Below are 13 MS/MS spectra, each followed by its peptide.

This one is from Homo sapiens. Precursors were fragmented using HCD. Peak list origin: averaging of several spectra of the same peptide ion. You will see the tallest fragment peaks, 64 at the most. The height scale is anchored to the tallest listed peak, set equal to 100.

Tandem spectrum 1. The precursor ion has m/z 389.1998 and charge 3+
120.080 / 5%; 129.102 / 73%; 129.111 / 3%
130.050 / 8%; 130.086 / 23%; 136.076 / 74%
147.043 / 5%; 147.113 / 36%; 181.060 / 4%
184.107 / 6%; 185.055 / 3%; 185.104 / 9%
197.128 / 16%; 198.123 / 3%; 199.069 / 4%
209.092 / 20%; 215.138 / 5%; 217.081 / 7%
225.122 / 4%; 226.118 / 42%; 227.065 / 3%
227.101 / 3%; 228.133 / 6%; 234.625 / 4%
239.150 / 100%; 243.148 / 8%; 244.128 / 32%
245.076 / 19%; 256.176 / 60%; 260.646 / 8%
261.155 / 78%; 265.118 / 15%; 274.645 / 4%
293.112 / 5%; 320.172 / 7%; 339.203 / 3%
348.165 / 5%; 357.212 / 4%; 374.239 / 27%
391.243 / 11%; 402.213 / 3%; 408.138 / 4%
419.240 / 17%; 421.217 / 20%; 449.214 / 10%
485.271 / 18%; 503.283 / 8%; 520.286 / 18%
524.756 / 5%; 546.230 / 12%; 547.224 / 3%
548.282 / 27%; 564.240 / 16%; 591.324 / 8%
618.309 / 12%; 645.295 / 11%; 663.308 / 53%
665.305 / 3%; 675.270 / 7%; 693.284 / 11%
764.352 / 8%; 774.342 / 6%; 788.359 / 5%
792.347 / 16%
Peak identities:
120.080 b2-17^2+
129.102 y1-18
129.111 R immonium
130.086 y1-17
136.076 Y immonium
147.113 y1
217.081 int. ED-28
227.065 int. ED-18
228.133 int. IN
239.150 b2-17
243.148 y2-18
244.128 y2-17
245.076 int. ED
256.176 b2
261.155 y2
265.118 int. YE-28
274.645 b4^2+
293.112 int. YE
320.172 int. RY
357.212 y3-17
374.239 y3
391.243 a3
402.213 b3-17
408.138 int. YED
419.240 b3
449.214 int. RYE
485.271 y4-18
503.283 y4
520.286 a4
524.756 y8-18^2+
548.282 b4
564.240 int. RYED
618.309 y5
645.295 b5-18
663.308 b5
764.352 a6
774.342 b6-18
792.347 b6
Call: VRYEDEINK (confidence 99%)
Chemical formula: C50H80N14O18; Monoisotopic mass: 1164.5775 Da; Explained intensity: 79%; Protein: Keratin, type II cytoskeletal 75 (KRT75, O95678); Species: Homo sapiens

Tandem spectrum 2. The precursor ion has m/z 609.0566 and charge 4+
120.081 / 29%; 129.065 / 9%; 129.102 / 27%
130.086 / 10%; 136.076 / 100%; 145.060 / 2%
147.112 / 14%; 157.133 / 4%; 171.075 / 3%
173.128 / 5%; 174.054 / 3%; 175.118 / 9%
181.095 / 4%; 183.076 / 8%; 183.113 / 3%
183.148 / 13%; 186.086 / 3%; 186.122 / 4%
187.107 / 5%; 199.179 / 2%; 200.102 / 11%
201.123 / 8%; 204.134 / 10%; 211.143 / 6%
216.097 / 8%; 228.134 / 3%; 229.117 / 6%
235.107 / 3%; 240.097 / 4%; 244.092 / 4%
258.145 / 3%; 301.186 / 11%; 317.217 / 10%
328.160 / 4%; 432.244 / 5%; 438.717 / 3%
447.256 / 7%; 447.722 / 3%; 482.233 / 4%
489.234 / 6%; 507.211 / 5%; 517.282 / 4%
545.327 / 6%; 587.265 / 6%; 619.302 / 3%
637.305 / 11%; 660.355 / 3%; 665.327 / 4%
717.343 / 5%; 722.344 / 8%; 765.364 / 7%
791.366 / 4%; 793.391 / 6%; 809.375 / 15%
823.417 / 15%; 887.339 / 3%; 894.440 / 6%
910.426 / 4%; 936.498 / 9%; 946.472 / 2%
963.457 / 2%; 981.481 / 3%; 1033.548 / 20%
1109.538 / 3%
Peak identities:
129.102 y1-18
130.086 y1-17
136.076 Y immonium
147.112 y1
183.076 b2-17
183.148 int. PL-28
186.122 y2-18
187.107 y2-17
200.102 b2
201.123 int. DL-28
204.134 y2
211.143 int. PL
216.097 int. SQ
229.117 int. DL
317.217 y3
328.160 b3
432.244 y4
438.717 b8-18^2+
447.722 b8^2+
482.233 b9-18^2+
489.234 int. PLYD
507.211 int. SQQY
517.282 y9^2+
545.327 y5
619.302 b11^2+
660.355 y6
717.343 int. PLYDLD
793.391 b7
823.417 y7
894.440 b8
936.498 y8
963.457 b9-18
981.481 b9
1033.548 y9
1109.538 b10
Call: AQQIHSQTSQQYPLYDLDLGK (confidence 99%)
Chemical formula: C107H165N29O36; Monoisotopic mass: 2432.1972 Da; Explained intensity: 67%; Protein: Desmoplakin (DSP, P15924); Species: Homo sapiens

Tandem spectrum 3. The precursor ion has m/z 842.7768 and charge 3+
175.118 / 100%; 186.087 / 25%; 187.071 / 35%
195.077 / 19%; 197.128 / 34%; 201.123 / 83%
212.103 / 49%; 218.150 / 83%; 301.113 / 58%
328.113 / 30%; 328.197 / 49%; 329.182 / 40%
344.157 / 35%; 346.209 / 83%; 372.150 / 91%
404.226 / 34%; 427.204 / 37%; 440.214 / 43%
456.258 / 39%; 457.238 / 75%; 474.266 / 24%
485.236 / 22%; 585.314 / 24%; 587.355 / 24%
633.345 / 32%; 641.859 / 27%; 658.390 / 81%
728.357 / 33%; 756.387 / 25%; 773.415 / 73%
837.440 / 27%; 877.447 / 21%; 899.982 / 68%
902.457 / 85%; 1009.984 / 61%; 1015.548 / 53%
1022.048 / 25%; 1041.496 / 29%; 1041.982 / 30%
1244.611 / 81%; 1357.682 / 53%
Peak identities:
186.087 int. NA
187.071 b2
201.123 y2-17
218.150 y2
301.113 b3
328.197 y3-18
329.182 y3-17
344.157 a4
346.209 y3
372.150 b4
456.258 y4-18
457.238 y4-17
474.266 y4
485.236 b5
585.314 b11^2+
587.355 y5
633.345 b12-17^2+
641.859 b12^2+
658.390 y6
728.357 b7
756.387 b14^2+
773.415 y7
877.447 b16^2+
899.982 y16^2+
902.457 y8
1015.548 y9
1244.611 y11
1357.682 y12
Call: GENALKDAKNKLNDLEDALQQAK (confidence 99%)
Chemical formula: C106H180N32O39; Monoisotopic mass: 2525.3085 Da; Explained intensity: 73%; Protein: Keratin, type II cytoskeletal 1 (KRT1, P04264); Species: Homo sapiens

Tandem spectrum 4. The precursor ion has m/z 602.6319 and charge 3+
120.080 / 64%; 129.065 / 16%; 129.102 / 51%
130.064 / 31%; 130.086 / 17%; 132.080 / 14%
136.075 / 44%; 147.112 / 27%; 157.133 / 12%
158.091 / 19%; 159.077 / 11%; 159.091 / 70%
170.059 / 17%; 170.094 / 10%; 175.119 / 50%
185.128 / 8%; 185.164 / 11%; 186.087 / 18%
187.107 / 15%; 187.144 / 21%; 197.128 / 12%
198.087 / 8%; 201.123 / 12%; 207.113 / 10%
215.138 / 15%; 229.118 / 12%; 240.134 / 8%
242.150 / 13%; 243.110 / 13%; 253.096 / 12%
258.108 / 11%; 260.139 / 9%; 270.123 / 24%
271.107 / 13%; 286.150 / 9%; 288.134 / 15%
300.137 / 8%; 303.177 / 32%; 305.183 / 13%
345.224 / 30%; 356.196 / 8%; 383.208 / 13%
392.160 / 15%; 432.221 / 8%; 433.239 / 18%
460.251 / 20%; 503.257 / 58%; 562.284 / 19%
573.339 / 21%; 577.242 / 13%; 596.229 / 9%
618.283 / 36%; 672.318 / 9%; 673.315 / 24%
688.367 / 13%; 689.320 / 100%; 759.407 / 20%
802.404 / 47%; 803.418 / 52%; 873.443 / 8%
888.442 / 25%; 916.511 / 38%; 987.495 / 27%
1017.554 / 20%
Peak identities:
120.080 b2-18^2+
158.091 y1-17
175.119 y1
240.134 b2-17
258.108 int. ADA
286.150 y2-17
303.177 y2
432.221 y3
503.257 y4
618.283 y5
689.320 y6
802.404 y7
873.443 y8
Call: KQC[Carbamidomethyl]SSLQTAIADAEQR (confidence 99%)
Chemical formula: C72H124N24O28S; Monoisotopic mass: 1804.8738 Da; Explained intensity: 32%; Protein: Keratin, type II cytoskeletal 75 (KRT75, O95678); Species: Homo sapiens

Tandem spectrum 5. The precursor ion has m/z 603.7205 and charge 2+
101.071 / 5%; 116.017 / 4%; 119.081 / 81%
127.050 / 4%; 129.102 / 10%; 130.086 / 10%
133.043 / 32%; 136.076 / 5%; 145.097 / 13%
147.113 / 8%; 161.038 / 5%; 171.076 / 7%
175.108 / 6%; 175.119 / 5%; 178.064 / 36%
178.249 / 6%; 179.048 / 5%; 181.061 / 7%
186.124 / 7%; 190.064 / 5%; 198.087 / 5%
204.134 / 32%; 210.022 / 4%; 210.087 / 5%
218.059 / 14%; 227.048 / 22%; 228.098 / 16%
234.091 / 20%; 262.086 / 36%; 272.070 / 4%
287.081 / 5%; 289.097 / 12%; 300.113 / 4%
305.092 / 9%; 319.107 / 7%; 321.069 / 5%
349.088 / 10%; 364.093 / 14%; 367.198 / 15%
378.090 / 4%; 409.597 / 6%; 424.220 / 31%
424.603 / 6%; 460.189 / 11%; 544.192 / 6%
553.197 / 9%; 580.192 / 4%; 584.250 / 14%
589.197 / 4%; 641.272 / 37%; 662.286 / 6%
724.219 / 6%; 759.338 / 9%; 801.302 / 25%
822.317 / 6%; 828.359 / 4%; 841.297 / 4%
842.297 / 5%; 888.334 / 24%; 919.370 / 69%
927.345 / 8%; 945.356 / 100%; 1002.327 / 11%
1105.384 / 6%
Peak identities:
129.102 y1-18
130.086 y1-17
133.043 C(cam) immonium
136.076 Y immonium
147.113 y1
186.124 y2-18
190.064 int. C[Carbamidomethyl]G-28
204.134 y2
218.059 int. C[Carbamidomethyl]G
234.091 a2
262.086 b2
287.081 int. C[Carbamidomethyl]GS-18
305.092 int. C[Carbamidomethyl]GS
319.107 b3
367.198 y3
378.090 int. C[Carbamidomethyl]GC[Carbamidomethyl]
424.220 y4
544.192 y10-18^2+
553.197 y10^2+
584.250 y5
641.272 y6
801.302 y7
888.334 y8
927.345 y9-18
945.356 y9
1105.384 y10
Call: TC[Carbamidomethyl]GSC[Carbamidomethyl]GC[Carbamidomethyl]GYGK (confidence 99%)
Chemical formula: C45H71N15O18S3; Monoisotopic mass: 1205.4264 Da; Explained intensity: 52%; Protein: Small cysteine and glycine repeat-containing protein 4 (SCYGR4, A0A286YEV6); Species: Homo sapiens

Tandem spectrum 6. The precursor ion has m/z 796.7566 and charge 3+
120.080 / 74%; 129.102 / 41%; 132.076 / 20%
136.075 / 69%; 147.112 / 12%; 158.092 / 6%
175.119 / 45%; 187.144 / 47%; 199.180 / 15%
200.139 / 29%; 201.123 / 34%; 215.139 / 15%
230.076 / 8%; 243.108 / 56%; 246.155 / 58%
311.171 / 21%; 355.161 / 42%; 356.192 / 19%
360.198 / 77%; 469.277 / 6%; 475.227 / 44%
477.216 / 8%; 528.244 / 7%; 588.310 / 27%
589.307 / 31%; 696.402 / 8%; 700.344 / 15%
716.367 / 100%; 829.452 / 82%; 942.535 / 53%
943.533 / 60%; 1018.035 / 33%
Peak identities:
158.092 y1-17
175.119 y1
246.155 y2
360.198 y3
475.227 y4
588.310 y5
943.533 y8
Call: DKIMATTIDNSRVILEIDNAR (confidence 90%)
Chemical formula: C100H174N30O35S; Monoisotopic mass: 2387.2479 Da; Explained intensity: 27%; Protein: Keratin, type I cytoskeletal 15 (KRT15, P19012); Species: Homo sapiens

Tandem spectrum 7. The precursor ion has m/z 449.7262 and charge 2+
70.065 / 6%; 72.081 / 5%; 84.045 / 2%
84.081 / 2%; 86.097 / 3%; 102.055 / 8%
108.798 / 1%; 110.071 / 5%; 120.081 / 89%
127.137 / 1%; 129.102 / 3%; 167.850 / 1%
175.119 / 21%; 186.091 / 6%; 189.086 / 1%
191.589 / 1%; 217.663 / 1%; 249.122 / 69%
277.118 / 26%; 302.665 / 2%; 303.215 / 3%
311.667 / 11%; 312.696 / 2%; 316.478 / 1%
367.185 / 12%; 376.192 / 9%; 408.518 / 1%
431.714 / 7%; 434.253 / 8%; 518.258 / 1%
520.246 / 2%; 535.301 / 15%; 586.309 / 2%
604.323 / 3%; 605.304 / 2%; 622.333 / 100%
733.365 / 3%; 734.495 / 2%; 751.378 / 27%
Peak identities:
84.045 E-18 immonium
84.081 K-17 immonium
102.055 E immonium
120.081 F immonium
175.119 y1
189.086 int. ST
249.122 a2
277.118 b2
302.665 y5-18^2+
303.215 y2
311.667 y5^2+
367.185 y6-18^2+
376.192 y6^2+
434.253 y3
535.301 y4
604.323 y5-18
605.304 y5-17
622.333 y5
733.365 y6-18
751.378 y6
Call: FESTMKR (confidence 99%)
Chemical formula: C38H63N11O12S; Monoisotopic mass: 897.4378 Da; Explained intensity: 88%; Protein: Caspase-14 (CASP14, P31944); Species: Homo sapiens

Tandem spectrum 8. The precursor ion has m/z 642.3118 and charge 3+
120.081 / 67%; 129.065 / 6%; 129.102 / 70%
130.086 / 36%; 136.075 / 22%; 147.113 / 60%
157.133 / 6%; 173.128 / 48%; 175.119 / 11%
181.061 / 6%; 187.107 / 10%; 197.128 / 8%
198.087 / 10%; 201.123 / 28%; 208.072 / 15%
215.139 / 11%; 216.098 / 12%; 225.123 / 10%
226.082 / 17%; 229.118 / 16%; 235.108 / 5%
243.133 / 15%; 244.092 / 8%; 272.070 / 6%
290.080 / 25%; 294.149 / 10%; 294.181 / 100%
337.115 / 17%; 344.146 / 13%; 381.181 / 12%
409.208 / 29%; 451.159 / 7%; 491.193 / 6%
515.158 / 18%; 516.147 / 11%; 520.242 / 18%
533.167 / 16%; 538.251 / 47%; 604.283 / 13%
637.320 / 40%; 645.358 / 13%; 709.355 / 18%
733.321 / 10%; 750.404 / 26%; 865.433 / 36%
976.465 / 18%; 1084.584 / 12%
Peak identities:
120.081 F immonium
129.102 y1-18
130.086 y1-17
147.113 y1
201.123 a2
215.139 int. EL-28
225.123 int. EL-18
229.118 b2
243.133 int. EL
294.181 y2
344.146 int. VED
409.208 y3
520.242 y4-18
538.251 y4
637.320 y5
750.404 y6
865.433 y7
976.465 y8-18
Call: LDSELKNMEDLVEDFK (confidence 99%)
Chemical formula: C83H133N19O31S; Monoisotopic mass: 1923.9136 Da; Explained intensity: 63%; Protein: Keratin, type II cytoskeletal 3 (KRT3, P12035); Species: Homo sapiens

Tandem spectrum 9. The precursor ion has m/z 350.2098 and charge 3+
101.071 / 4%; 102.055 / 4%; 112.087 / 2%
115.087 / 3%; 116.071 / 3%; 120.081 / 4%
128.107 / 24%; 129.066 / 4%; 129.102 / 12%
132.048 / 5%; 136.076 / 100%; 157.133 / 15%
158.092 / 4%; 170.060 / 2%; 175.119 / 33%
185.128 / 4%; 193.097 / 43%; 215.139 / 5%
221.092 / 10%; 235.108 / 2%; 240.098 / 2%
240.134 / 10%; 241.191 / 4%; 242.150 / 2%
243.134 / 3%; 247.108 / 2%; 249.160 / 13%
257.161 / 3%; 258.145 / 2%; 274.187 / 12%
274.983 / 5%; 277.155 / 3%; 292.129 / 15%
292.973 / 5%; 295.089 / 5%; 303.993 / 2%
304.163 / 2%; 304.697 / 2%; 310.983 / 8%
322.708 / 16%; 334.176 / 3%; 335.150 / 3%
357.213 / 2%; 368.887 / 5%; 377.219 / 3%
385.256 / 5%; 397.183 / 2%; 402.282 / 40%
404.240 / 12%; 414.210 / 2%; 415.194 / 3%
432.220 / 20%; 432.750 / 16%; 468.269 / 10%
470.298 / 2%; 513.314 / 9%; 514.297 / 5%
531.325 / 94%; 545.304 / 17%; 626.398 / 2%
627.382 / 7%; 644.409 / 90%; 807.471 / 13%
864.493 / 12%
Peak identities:
101.071 int. AG-28
102.055 E immonium
112.087 R-17 immonium
129.066 int. AG
136.076 Y immonium
157.133 a2
158.092 y1-17
175.119 y1
185.128 b2
193.097 int. GY-28
215.139 int. LE-28
221.092 int. GY
240.134 int. EK-18
242.150 b3
243.134 int. LE
249.160 int. YL-28
257.161 y2-17
258.145 int. EK
274.187 y2
277.155 int. YL
292.129 int. AGY
322.708 y5^2+
334.176 int. GYL
357.213 int. EKV
385.256 y3-17
402.282 y3
404.240 y6^2+
432.750 y7^2+
468.269 y8^2+
470.298 int. LEKV
513.314 y4-18
514.297 y4-17
531.325 y4
626.398 y5-18
627.382 y5-17
644.409 y5
807.471 y6
864.493 y7
Call: LAGYLEKVR (confidence 99%)
Chemical formula: C48H81N13O13; Monoisotopic mass: 1047.6077 Da; Explained intensity: 81%; Protein: Keratin, type I cuticular Ha5 (KRT35, Q92764); Species: Homo sapiens

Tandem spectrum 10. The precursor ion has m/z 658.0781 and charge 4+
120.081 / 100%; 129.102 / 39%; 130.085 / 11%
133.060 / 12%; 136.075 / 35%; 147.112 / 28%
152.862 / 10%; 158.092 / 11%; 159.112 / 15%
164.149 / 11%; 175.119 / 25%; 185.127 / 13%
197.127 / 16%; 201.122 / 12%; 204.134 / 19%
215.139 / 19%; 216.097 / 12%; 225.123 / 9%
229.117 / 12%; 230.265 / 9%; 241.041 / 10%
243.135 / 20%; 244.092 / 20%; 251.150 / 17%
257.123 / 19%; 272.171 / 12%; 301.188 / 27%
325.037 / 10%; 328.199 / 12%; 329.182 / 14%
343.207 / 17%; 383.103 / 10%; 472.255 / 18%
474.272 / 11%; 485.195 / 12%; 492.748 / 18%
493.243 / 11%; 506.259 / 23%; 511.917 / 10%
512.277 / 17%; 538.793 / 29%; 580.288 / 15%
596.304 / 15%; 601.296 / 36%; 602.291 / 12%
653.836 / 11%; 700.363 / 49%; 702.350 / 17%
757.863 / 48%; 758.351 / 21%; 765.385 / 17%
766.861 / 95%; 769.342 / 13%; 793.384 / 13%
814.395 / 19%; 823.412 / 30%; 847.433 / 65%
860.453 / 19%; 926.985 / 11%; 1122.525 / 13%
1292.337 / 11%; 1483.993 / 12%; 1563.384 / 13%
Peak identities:
120.081 F immonium
158.092 y1-17
175.119 y1
201.122 int. DI-28
229.117 int. DI
251.150 int. IH
257.123 b6^3+
272.171 y2
343.207 y3
472.255 y4
492.748 y8^2+
493.243 y8^2+ isotope
601.296 y5
602.291 y5 isotope
653.836 prec-17^4+
700.363 y6
757.863 b13-18^2+
758.351 b13-17^2+
766.861 b13^2+
769.342 b6
814.395 b14-18^2+
823.412 b14^2+
847.433 y7
Call: EPDDRRPLGHFPDIHFVEEAPR (confidence 90%)
Chemical formula: C117H173N35O35; Monoisotopic mass: 2628.2833 Da; Explained intensity: 51%; Protein: Arachidonate 12-lipoxygenase, 12R-type (ALOX12B, O75342); Species: Homo sapiens

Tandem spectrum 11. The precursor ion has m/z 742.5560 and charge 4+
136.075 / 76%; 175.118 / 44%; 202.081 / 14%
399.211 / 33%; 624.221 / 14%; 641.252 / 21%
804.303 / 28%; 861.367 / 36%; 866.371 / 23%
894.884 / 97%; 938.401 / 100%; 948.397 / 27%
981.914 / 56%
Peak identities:
136.075 Y immonium
175.118 y1
202.081 int. SN
399.211 y3
624.221 b6-17
641.252 b6
804.303 b7
861.367 y7
866.371 y15^2+
894.884 y16^2+
938.401 y17^2+
948.397 y8
981.914 y18^2+
Call: QSHAC[Carbamidomethyl]GYSNSSGC[Carbamidomethyl]GRPQNASSSC[Carbamidomethyl]QSHR (confidence 90%)
Chemical formula: C112H175N45O45S3; Monoisotopic mass: 2966.1951 Da; Explained intensity: 100%

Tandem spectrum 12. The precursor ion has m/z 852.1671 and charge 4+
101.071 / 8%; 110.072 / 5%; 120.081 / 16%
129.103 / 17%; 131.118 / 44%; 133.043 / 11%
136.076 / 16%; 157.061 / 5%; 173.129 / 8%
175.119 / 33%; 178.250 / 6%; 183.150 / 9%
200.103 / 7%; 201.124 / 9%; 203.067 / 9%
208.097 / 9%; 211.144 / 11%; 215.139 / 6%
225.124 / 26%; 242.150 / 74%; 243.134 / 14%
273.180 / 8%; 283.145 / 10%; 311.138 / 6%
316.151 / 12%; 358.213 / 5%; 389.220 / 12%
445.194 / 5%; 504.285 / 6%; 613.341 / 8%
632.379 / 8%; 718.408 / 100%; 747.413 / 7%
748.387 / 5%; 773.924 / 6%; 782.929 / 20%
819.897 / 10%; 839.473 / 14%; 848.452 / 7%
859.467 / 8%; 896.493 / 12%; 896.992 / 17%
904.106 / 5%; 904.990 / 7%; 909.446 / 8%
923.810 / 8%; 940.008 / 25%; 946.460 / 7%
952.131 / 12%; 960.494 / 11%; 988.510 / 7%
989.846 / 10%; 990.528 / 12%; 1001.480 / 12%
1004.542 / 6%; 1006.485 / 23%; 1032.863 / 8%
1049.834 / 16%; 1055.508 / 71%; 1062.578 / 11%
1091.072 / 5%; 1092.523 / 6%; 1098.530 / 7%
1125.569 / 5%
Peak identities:
101.071 Q immonium
120.081 F immonium
133.043 C(cam) immonium
136.076 Y immonium
175.119 y1
183.150 int. PL-28
211.144 int. PL
215.139 int. TL
225.124 b2-17
242.150 b2
243.134 int. LE
273.180 y4^2+
283.145 int. FY-28
311.138 int. FY
358.213 int. PLF
389.220 b3
504.285 y8^2+
613.341 y10^2+
718.408 y12^2+
773.924 y13-18^2+
782.929 y13^2+
839.473 y14^2+
896.493 y15^2+
896.992 y15^2+ isotope
909.446 y22^3+
940.008 y16^2+
952.131 y23^3+
1006.485 y24^3+
1055.508 y25^3+
Call: LQFYQNREC[Carbamidomethyl]C[Carbamidomethyl]QSNLEPLFAGYIETLRR (confidence 99%)
Chemical formula: C149H229N43O45S2; Monoisotopic mass: 3404.6394 Da; Explained intensity: 64%; Protein: Keratin, type II cuticular Hb3 (KRT83, P78385); Species: Homo sapiens

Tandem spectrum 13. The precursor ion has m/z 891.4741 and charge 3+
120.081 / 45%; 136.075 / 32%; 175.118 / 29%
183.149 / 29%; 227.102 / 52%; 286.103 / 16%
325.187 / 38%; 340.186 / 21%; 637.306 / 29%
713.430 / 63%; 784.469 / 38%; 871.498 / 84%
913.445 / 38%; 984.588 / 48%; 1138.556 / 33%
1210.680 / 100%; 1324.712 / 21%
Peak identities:
175.118 y1
227.102 int. PE
286.103 b3-18
325.187 int. PLN
340.186 int. PEL
713.430 y7
784.469 y8
871.498 y9
913.445 b8
984.588 y10
1138.556 b10
1210.680 y12
1324.712 y13
Call: SESVLLHM[Oxidation]PQPLNPELSAGPITGLR (confidence 90%)
Chemical formula: C117H194N32O37S; Monoisotopic mass: 2671.4003 Da; Explained intensity: 81%